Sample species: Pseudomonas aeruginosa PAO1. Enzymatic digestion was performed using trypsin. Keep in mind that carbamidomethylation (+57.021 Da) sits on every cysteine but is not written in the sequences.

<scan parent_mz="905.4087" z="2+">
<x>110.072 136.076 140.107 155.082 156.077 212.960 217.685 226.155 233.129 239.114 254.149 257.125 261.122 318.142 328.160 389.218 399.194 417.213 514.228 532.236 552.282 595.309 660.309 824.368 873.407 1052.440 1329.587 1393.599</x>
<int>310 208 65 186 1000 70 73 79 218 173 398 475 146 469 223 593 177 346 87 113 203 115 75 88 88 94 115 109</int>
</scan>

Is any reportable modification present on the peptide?
Yes, it is modified: oxidation on M11.

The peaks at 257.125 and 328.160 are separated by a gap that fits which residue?
Observed 71.035, residue mass 71.037, matched to alanine (A).

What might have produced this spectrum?
YPGVYDENNVM[Oxidation]LAATH (99%)

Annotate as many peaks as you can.
| m/z | ion |
|---|---|
| 110.072 | imm. H |
| 136.076 | imm. Y |
| 155.082 | internal PG |
| 156.077 | y1 |
| 233.129 | a2 |
| 239.114 | y2-H2O |
| 254.149 | internal PGV |
| 257.125 | y2 |
| 261.122 | b2 |
| 318.142 | b3 |
| 328.160 | y3 |
| 389.218 | a4 |
| 399.194 | y4 |
| 417.213 | b4 |
| 532.236 | internal PGVYD |
| 873.407 | precursor-CH4SO^2+ |
| 1052.440 | b9 |
| 1393.599 | y12 |